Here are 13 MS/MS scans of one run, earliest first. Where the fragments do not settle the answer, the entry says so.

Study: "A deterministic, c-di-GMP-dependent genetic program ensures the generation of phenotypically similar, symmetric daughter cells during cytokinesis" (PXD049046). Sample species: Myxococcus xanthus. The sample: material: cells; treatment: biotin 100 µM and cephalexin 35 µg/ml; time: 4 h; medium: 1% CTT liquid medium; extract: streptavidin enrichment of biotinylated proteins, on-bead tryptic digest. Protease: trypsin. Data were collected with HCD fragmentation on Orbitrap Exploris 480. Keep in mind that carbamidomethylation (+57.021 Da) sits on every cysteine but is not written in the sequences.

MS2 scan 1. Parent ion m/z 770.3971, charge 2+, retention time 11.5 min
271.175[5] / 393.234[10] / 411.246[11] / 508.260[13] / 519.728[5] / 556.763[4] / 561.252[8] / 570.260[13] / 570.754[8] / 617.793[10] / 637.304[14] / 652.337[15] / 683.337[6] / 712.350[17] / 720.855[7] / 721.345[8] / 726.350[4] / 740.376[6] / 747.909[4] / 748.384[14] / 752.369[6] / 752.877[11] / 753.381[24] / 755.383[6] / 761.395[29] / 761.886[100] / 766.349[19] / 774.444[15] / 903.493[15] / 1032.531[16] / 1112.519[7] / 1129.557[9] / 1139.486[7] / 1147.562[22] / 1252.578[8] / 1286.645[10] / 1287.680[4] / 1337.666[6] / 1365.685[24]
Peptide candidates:
  VHRDEESGQTIIR [99%]
Fragment annotation: 271.175 y2-NH3+; 393.234 b3+; 508.260 b4+; 519.728 b9++; 561.252 b10-H2O++; 570.260 b10++; 617.793 b11-H2O++; 637.304 b5+; 652.337 y11++; 683.337 b12++; 712.350 y12-NH3++; 720.855 y12++; 761.395 precursor-H2O++; 761.886 precursor-NH3++; 766.349 b6+; 774.444 y7+; 903.493 y8+; 1032.531 y9+; 1129.557 y10-H2O+; 1139.486 b10+; 1147.562 y10+; 1252.578 b11+; 1286.645 y11-NH3+; 1365.685 b12+

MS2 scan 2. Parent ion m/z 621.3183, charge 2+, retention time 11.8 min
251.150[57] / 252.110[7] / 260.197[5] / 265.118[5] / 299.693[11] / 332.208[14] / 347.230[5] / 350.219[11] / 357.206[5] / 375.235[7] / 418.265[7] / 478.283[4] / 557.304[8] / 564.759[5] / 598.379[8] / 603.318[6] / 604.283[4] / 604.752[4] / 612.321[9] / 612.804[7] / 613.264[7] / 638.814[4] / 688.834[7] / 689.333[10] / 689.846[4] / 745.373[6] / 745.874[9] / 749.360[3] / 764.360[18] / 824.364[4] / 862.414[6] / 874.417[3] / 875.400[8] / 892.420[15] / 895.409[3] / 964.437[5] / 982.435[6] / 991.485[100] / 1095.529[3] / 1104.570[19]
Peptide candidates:
  HIVQGCEASLK [99%]
Fragment annotation: 251.150 b2+; 260.197 y2+; 332.208 b3-H2O+; 347.230 y3+; 350.219 b3+; 418.265 y4+; 612.804 precursor-NH3++; 689.333 y6-H2O+; 764.360 y7+; 824.364 b7+; 874.417 y8-H2O+; 875.400 y8-NH3+; 892.420 y8+; 895.409 b8+; 964.437 b9-H2O+; 982.435 b9+; 991.485 y9+; 1095.529 b10+; 1104.570 y10+

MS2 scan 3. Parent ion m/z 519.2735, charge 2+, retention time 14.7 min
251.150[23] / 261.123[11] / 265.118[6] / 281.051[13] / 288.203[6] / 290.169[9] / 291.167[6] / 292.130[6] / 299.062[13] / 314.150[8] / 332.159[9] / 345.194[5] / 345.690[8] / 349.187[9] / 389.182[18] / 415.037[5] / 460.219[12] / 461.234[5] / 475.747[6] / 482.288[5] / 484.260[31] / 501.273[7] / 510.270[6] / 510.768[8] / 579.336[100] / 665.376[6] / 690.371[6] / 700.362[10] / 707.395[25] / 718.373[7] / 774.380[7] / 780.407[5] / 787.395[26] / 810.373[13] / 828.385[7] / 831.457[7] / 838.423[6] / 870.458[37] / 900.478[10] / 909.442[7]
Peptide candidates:
  HLSPADLER [90%]
Fragment annotation: 251.150 b2+; 510.270 precursor-H2O++; 510.768 precursor-NH3++; 700.362 y6+; 787.395 y7+; 900.478 y8+

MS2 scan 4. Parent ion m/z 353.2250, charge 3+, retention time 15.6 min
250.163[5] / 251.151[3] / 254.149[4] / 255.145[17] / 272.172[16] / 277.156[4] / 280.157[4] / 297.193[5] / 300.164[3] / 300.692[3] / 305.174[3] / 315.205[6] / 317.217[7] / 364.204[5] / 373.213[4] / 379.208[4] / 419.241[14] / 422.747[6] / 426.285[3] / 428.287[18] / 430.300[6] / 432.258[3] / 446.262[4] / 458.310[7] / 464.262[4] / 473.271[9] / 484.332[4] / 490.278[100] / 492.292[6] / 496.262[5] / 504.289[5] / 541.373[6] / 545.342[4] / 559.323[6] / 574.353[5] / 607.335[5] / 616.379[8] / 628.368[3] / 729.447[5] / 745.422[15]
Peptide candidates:
  ISKDIAIAVK [90%]
Fragment annotation: 317.217 y3+; 430.300 y4+; 628.368 b6+; 729.447 y7+
Probable co-eluting peptide: LTVEALKER/3 at m/z 353.54, with 432.258 y3+; 545.342 y4+; 616.379 y5+; 745.422 y6+

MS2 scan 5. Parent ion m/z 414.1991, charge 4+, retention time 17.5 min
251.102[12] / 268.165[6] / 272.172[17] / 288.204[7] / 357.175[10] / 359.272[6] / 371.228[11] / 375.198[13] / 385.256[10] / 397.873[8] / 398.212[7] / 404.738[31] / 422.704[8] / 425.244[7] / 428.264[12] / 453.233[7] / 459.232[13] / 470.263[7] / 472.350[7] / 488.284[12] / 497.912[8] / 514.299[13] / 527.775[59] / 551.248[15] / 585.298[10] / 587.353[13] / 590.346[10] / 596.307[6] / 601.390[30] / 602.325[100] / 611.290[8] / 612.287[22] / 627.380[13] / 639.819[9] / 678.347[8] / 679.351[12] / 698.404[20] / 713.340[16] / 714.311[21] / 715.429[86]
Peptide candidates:
  YDPSHPIWPDRDR [90%]
Fragment annotation: 251.102 a2+; 397.873 y9+++; 422.704 y6++; 459.232 y11+++; 527.775 y8++; 596.307 y9++; 639.819 y10++; 679.351 y11-H2O++

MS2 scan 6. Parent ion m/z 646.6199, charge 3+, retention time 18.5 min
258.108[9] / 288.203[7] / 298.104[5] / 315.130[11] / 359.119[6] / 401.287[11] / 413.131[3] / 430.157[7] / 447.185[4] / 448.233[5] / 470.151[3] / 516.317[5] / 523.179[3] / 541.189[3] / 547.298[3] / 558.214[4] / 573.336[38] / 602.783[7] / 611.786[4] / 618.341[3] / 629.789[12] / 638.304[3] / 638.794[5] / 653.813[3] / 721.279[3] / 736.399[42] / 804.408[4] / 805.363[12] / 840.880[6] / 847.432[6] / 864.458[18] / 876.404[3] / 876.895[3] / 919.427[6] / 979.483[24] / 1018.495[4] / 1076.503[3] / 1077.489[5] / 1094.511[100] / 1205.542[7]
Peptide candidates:
  ADAAGMDCKVDGEAVWSR [90%]
Fragment annotation: 258.108 b3+; 448.233 y3+; 547.298 y4+; 618.341 y5+; 653.813 y11++; 804.408 y7+; 805.363 y14++; 840.880 y15++; 876.404 y16++; 919.427 y8+; 1018.495 y9+
Probable co-eluting peptide: AQDDQYGDILR/2 at m/z 647.31, with 288.203 y2+; 315.130 b3+; 401.287 y3+; 430.157 b4+; 516.317 y4+; 558.214 b5+; 573.336 y5+; 721.279 b6+; 736.399 y6+; 864.458 y7+; 979.483 y8+; 1094.511 y9+

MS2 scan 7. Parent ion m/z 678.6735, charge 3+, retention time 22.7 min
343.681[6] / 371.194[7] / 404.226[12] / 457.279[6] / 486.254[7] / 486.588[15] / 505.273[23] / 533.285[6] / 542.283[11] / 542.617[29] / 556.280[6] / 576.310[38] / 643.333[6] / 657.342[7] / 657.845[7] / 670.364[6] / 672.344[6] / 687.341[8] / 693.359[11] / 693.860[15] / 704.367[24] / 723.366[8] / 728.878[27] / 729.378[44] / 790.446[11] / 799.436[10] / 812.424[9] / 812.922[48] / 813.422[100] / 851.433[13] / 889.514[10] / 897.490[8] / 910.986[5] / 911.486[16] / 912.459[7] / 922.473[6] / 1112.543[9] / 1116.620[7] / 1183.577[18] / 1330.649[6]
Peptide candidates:
  SLLAMHAGTTEAFQATGATR [90%]
Fragment annotation: 343.681 y7-H2O++; 404.226 y4+; 505.273 y5+; 576.310 y6+; 687.341 y7-NH3+; 704.367 y7+; 851.433 y8+; 922.473 y9+; 1112.543 b11+; 1183.577 b12+; 1330.649 b13+

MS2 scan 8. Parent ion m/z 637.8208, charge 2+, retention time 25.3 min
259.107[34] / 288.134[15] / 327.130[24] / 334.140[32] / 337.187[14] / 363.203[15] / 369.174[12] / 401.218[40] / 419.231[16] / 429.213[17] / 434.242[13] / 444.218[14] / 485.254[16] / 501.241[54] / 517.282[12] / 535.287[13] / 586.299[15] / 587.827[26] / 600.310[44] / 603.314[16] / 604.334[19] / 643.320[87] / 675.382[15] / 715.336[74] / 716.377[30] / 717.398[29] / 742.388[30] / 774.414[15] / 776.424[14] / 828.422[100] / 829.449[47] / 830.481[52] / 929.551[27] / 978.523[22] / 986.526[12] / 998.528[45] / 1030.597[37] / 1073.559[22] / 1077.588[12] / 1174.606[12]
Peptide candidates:
  EFGIIDVGPDGR [99%]
Fragment annotation: 259.107 b2-H2O+; 327.130 internal GPDG; 334.140 b3+; 369.174 internal DVGP; 429.213 b4-H2O+; 444.218 y4+; 501.241 y5+; 600.310 y6+; 715.336 y7+; 828.422 y8+; 998.528 y10+
Probable co-eluting peptide: VAAPPPAATPAAPAPAAEKPVEKPGHQVTSPFVGTFYR/6 at m/z 638.34, with 485.254 y3+; 586.299 y4+; 643.320 y5+; 675.382 b8+; 742.388 y6+

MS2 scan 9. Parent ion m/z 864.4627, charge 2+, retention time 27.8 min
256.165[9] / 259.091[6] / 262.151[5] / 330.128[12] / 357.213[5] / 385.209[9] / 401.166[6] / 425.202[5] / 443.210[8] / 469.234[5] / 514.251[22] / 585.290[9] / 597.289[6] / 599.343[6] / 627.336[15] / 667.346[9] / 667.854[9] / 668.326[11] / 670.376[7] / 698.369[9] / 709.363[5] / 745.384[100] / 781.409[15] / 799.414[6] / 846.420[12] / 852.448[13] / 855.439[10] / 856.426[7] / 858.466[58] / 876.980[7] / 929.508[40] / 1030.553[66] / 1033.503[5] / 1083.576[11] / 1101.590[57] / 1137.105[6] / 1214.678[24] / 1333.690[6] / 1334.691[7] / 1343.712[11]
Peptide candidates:
  ALAEELATALPASEVSR [99%]
Fragment annotation: 256.165 b3+; 259.091 internal EE; 262.151 y2+; 330.128 internal AEE; 357.213 a4+; 385.209 b4+; 443.210 internal LAEE; 514.251 b5+; 599.343 a6+; 627.336 b6+; 670.376 a7+; 698.369 b7+; 745.384 y7+; 781.409 b8-H2O+; 799.414 b8+; 852.448 b9-H2O+; 858.466 y8+; 929.508 y9+; 1030.553 y10+; 1083.576 y11-H2O+; 1101.590 y11+; 1214.678 y12+; 1343.712 y13+

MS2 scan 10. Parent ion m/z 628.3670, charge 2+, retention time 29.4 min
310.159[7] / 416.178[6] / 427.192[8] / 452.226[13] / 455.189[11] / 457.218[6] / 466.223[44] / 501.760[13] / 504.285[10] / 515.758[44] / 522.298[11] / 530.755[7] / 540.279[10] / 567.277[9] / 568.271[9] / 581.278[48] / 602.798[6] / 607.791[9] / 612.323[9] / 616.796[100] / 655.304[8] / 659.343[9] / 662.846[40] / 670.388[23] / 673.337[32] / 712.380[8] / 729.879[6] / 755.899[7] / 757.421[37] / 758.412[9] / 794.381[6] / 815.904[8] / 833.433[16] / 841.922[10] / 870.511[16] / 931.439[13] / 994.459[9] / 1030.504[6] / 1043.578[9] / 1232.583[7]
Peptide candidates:
  VLPLTLDITDR [90%]
Fragment annotation: 310.159 y5++; 504.285 y4+; 522.298 y9++; 833.433 y7+; 1043.578 y9+

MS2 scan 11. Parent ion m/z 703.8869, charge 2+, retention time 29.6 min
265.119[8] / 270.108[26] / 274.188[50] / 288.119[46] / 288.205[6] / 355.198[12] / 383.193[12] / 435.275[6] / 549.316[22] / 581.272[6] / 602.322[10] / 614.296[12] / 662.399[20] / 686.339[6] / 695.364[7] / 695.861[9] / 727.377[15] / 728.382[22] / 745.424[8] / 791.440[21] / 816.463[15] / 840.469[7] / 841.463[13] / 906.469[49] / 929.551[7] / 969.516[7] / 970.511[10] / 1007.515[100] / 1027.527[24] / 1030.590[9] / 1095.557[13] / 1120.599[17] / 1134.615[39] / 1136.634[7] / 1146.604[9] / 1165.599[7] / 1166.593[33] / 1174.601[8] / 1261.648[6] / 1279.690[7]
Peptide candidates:
  KIAWYEVLAGEK [60%]
  LAELYEKAGRTR [10%]
Fragment annotation for the first candidate: 695.364 precursor-NH3++; 695.861 precursor-NH3++ iso1; 728.382 y7-NH3+; 745.424 y7+; 1165.599 y10+; 1261.648 y11-NH3+
Probable co-eluting peptide: ADTLTDEINFLR/2 at m/z 704.36, with 288.119 b3+; 288.205 y2+; 549.316 y4+; 662.399 y5+; 791.440 y6+; 906.469 y7+; 1007.515 y8+; 1120.599 y9+

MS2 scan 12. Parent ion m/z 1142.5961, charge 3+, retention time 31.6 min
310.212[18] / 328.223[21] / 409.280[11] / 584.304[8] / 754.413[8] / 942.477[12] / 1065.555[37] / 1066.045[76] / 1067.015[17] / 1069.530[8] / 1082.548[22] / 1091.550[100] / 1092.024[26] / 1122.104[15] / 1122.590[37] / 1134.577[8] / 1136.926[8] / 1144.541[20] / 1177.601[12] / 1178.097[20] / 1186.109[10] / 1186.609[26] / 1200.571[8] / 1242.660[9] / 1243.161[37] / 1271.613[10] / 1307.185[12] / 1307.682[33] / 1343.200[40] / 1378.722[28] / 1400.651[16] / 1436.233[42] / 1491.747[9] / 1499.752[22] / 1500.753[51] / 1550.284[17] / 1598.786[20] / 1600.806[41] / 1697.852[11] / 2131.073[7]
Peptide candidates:
  IITVEDAAELQLPQDHWVQLESRPPNLEGK [60%]
Fragment annotation: 310.212 b3-H2O+; 328.223 b3+; 409.280 b4-H2O+; 754.413 y7+; 942.477 b9+; 1065.555 y18++; 1122.104 y19++; 1136.926 precursor-NH3+++; 1177.601 y20-NH3++; 1178.097 y20-NH3++ iso1; 1186.109 y20++; 1186.609 y20++ iso1; 1242.660 y21++; 1307.185 y22++; 1307.682 y22++ iso1; 1491.747 y26-NH3++

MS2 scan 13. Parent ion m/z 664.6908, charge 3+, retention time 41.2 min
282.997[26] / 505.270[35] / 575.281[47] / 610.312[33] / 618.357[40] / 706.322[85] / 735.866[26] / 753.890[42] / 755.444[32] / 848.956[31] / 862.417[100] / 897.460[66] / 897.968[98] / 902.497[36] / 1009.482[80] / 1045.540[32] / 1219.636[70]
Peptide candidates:
  TLSTALSVPLFGVMDAVDR [90%]
Fragment annotation: 575.281 y5+; 610.312 y11++; 706.322 y6+; 862.417 y8+; 1009.482 y9+